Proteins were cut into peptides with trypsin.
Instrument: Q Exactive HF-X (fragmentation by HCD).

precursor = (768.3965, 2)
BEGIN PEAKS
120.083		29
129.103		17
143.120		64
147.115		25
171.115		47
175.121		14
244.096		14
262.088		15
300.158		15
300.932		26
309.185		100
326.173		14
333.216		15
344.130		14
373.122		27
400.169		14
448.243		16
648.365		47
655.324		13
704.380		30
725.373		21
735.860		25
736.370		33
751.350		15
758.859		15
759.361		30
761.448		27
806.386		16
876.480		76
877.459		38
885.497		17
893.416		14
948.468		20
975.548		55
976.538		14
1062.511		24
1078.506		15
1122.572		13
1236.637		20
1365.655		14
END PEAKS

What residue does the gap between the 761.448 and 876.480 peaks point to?
That is a gap of 115.032, so it matches aspartate (D) (residue mass 115.027).

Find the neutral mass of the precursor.
That works out to 1534.778 Da: (m/z − 1.00728) × 2.

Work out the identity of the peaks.
129.103 (y1-H2O) | 143.120 (a2) | 147.115 (y1) | 171.115 (b2) | 244.096 (int(EN)) | 262.088 (int(NM(ox))) | 300.158 (b3) | 333.216 (y3) | 448.243 (y4) | 648.365 (y6) | 761.448 (y7) | 876.480 (y8) | 975.548 (y9) | 1122.572 (y10) | 1236.637 (y11) | 1365.655 (y12)

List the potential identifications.
AVENM(ox)VDISLDSVK (prob. 99%)